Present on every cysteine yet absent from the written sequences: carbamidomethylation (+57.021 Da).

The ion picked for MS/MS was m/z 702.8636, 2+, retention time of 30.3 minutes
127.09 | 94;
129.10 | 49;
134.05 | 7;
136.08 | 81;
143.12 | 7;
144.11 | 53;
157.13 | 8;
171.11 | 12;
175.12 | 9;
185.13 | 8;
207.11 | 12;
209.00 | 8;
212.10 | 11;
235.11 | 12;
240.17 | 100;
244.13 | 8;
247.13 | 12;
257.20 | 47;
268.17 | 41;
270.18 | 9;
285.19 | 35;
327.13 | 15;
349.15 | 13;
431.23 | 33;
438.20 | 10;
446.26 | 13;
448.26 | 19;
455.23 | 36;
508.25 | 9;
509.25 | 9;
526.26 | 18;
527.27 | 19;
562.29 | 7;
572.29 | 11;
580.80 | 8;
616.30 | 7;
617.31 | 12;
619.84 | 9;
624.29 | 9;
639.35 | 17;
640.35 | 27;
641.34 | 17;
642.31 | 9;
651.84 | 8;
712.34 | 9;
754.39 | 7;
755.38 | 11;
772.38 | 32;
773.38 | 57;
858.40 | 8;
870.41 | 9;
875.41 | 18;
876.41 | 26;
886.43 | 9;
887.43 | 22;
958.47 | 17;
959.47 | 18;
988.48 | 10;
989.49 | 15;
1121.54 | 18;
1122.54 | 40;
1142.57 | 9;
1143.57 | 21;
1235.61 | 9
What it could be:
1. K(+43.01)LYANPNDKALD: very likely, 90%
Modifications: carbamylation on K1
Elemental formula: C61H97N17O21
Theoretical neutral mass: 1403.7045 Da
Intensity explained: 40%
Cleavages seen: 8 of 11
Observed mass: 1403.713 Da
Fragment ions: 134.05 y1, 247.13 y2, 446.26 y4, 772.38 y7, 886.43 y8, 617.31 y11^2, 285.19 b2, 448.26 b3, 959.47 b8, 754.39 y7-H2O, 268.17 b2-NH3, 431.23 b3-NH3, 616.30 b5-NH3, 144.11 a1, 257.20 a2, 327.13 int. PND, 349.15 int. YAN, 455.23 int. PNDK, 526.26 int. PNDKA, 639.35 int. PNDKAL, 136.08 Y immonium

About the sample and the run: Sample from Burkholderia sp. H5.7(2011). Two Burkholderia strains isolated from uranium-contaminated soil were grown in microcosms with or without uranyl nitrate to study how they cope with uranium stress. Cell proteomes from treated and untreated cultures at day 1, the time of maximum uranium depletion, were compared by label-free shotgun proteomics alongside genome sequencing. Sample conditions: strain: SRS-46; genome: SAMN08567954; material: cells; treatment: uranyl nitrate; dose: 1000 µM uranium; time: 1 day; medium: 4 M medium with 0.04% yeast extract. Proteolysis was carried out with trypsin. Data were collected on Q Exactive.